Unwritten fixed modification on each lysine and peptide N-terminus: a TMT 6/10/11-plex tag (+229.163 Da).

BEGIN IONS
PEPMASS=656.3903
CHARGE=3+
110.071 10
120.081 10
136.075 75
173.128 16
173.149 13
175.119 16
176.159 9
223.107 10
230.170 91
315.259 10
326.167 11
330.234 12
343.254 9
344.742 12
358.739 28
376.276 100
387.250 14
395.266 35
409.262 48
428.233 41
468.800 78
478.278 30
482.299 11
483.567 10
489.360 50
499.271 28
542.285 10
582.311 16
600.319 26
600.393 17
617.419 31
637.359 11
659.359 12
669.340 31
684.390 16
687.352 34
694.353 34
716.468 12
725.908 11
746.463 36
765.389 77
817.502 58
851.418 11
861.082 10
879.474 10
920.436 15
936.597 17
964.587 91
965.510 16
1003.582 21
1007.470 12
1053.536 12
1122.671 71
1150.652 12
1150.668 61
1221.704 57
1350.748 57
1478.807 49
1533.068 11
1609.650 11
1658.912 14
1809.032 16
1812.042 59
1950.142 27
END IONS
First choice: KETFWAEQIK
Posterior probability: 0.99
Theoretical neutral mass: 1966.1496 Da; Precursor mass error: -0.3 ppm; Explained intensity: 46%; Protein match: Nesprin-2 (SYNE2, A0A8C0PFU1); Species: Canis lupus; Measured neutral mass: 1966.149 Da; Residues the ladder does not order: K1-E2
Fragment assignments: {"376.276": "y1", "230.170": "cleaved tag", "964.587": "b4", "1122.671": "a5", "1150.668": "b5", "1221.704": "b6", "1350.748": "b7", "489.360": "y2", "1478.807": "b8", "409.262": "b3(2+)", "746.463": "y4", "617.419": "y3", "358.739": "b2(2+)", "1003.582": "y6", "936.597": "a4", "600.393": "y3-NH3", "1150.652": "y7", "716.468": "b2", "120.081": "immonium F"}

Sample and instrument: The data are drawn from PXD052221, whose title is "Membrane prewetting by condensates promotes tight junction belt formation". Derived from Canis lupus familiaris. Sample conditions: strain: MDCK-II. Digestion enzyme: trypsin. Mass spectrometer used: Orbitrap Fusion Lumos.